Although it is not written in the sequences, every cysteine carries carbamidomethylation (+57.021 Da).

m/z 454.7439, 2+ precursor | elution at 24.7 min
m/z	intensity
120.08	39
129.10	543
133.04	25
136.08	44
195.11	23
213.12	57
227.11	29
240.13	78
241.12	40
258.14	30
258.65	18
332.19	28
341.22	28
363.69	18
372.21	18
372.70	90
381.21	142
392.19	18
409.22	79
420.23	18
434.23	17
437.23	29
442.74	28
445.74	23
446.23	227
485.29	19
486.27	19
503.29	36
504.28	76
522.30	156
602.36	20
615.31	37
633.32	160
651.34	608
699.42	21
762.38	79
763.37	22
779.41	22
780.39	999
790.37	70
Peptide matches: {"KEEISRF": "99%"}
Formula: C40H65N11O13; Mass error: -3.4 ppm; Explained intensity: 60%; Bonds covered: 5 of 6; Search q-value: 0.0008; Protein: Transcription factor A, mitochondrial (TFAM, Q00059); Location: 111-117; Taxon: Homo sapiens; Order not fixed by the main ion series: S5-R6
Peak annotations: 780.39 y(6), 651.34 y(5), 446.23 precursor-NH3²⁺, 522.30 y(4), 409.22 y(3), 762.38 y(6)-H2O, 240.13 b(2)-H2O, 241.12 b(2)-NH3, 120.08 imm F, 258.14 b(2), 445.74 precursor-H2O²⁺, 486.27 EISR internal, 392.19 y(3)-NH3, 372.21 b(6)²⁺, 363.69 b(6)-NH3²⁺

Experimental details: The origin of the sample is Homo sapiens. Conditions of this sample: material: frontal cortex; clinical group: Alzheimer's disease. Protein digestion was performed with Lys-N. The instrument in this experiment was Orbitrap Eclipse; ions were fragmented by HCD.